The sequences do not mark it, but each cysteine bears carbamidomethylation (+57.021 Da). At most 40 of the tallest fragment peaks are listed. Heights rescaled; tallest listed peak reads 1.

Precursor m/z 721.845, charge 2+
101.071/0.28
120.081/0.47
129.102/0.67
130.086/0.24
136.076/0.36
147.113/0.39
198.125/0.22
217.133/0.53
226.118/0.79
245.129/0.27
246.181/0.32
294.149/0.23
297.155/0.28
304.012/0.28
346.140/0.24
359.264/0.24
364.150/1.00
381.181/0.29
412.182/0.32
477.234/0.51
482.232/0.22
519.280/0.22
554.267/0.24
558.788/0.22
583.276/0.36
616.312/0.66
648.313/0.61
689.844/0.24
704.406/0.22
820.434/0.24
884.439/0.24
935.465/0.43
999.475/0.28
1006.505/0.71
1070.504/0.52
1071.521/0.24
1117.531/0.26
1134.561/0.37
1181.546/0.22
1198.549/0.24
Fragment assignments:
y3-NH3 364.150
int PQ 226.118
y10-CH4SO 1006.505
y1-H2O 129.102
y12-CH4SO++ 616.312
y12++ 648.313
a2 217.133
y10 1070.504
immonium F 120.081
y9-CH4SO 935.465
y1 147.113
y11-CH4SO 1134.561
y5 583.276
int PQAD 412.182
y3 381.181
immonium Q 101.071
y9 999.475
int PQA 297.155
b2 245.129
y8 884.439
parent-CH4SO++ 689.844
y1-NH3 130.086
y2 294.149
int PQ-CO 198.125
y4 482.232
y11-NH3 1181.546
y5-CH4SO 519.280
Top candidate: FPQADSTLTTSM[Oxidation]K
Probability correct: 99%
PTMs: oxidation on M12; Formula: C61H99N15O23S; Calculated mass: 1441.6759 Da; Explained intensity: 75%; Backbone bonds with an ion: 10 of 12; Organism: Helicobacter cinaedi; Observed mass: 1441.675 Da

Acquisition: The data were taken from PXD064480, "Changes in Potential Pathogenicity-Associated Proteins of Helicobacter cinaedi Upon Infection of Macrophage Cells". The sample derives from Helicobacter cinaedi CCUG 18818 = ATCC BAA-847. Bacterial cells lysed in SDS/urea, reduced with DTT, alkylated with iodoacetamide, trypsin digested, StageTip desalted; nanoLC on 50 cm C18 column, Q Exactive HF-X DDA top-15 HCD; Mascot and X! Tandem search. Recorded for this sample: strain: ATCC BAA-847. Enzyme: trypsin.